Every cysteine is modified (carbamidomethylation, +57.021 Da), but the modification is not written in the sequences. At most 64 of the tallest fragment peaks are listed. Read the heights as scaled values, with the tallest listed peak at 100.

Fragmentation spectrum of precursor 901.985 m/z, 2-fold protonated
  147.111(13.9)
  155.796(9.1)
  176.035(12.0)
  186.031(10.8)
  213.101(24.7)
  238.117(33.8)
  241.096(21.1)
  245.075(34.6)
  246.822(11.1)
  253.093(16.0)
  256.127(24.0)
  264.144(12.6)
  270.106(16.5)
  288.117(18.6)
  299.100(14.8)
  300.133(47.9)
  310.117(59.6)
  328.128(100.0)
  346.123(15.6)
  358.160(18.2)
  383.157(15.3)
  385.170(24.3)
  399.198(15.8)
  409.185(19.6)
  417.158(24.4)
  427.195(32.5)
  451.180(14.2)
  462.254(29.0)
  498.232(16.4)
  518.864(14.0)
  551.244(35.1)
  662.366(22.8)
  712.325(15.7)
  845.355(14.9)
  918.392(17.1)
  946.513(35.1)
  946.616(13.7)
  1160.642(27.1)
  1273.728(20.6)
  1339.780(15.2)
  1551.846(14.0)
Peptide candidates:
1. ATDEILTLGNITVDLSK (prob. 0.99)
Matched intensity: 25% | Bond coverage: 8 of 16 | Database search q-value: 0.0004 | Residues whose order the peaks leave open: A1-D3, T7-L8, G9-I11, T12-V13, D14-S16
Fragment assignments:
  147.111(13.9) [y1]
  155.796(9.1) [unknown]
  176.035(12.0) [unknown]
  186.031(10.8) [unknown]
  213.101(24.7) [unknown]
  238.117(33.8) [unknown]
  241.096(21.1) [unknown]
  245.075(34.6) [unknown]
  246.822(11.1) [unknown]
  253.093(16.0) [unknown]
  256.127(24.0) [unknown]
  264.144(12.6) [unknown]
  270.106(16.5) [b3-H2O]
  288.117(18.6) [b3]
  299.100(14.8) [unknown]
  300.133(47.9) [unknown]
  310.117(59.6) [unknown]
  328.128(100.0) [unknown]
  346.123(15.6) [int. TDE]
  358.160(18.2) [int. DEI]
  383.157(15.3) [unknown]
  385.170(24.3) [unknown]
  399.198(15.8) [unknown]
  409.185(19.6) [unknown]
  417.158(24.4) [b4]
  427.195(32.5) [unknown]
  451.180(14.2) [unknown]
  462.254(29.0) [y4]
  498.232(16.4) [unknown]
  518.864(14.0) [unknown]
  551.244(35.1) [unknown]
  662.366(22.8) [y6]
  712.325(15.7) [unknown]
  845.355(14.9) [unknown]
  918.392(17.1) [unknown]
  946.513(35.1) [y9]
  946.616(13.7) [unknown]
  1160.642(27.1) [y11]
  1273.728(20.6) [y12]
  1339.780(15.2) [unknown]
  1551.846(14.0) [unknown]

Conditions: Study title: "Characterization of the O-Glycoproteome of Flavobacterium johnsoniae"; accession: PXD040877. Source species: Flavobacterium johnsoniae UW101. Recorded for this sample: strain: UW101; material: soluble fraction; extract: SDS-PAGE gel bands, trypsin digest. Peptides were produced with trypsin as the protease. Analysis was carried out on Orbitrap Fusion Lumos.